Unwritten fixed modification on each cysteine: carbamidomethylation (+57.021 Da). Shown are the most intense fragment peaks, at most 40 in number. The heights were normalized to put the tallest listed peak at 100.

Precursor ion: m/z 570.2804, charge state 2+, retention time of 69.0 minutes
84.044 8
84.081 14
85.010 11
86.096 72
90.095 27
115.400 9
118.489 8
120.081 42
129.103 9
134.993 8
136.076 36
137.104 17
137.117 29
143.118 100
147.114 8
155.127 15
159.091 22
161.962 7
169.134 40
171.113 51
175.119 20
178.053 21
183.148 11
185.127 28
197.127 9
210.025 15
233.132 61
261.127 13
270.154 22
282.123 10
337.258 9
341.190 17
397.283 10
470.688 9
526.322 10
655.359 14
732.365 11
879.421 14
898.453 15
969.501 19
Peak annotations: 155.127 y1; 270.154 y2; 341.190 y3; 732.365 y6; 261.127 b2; 137.117 y1-H2O; 197.127 b2-CH4SO; 233.132 a2; 86.096 imm L/I; 120.081 imm F; 136.076 imm Y
Peptide matches:
#1 M[Oxidation]LFDYLADK[Label:13C(6)15N(2)] [likely, 80%]
Precursor neutral mass: 1138.546 Da

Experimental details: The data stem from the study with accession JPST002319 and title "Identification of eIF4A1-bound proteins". The sample derives from Homo sapiens. Sample conditions: strain: HEK293; material: cells; extract: streptavidin pulldown; silac mix: light naive cells vs heavy SBP-tagged eIF4A1-expressing cells. Proteolysis was carried out with trypsin. Measurements were performed with Q Exactive as the instrument.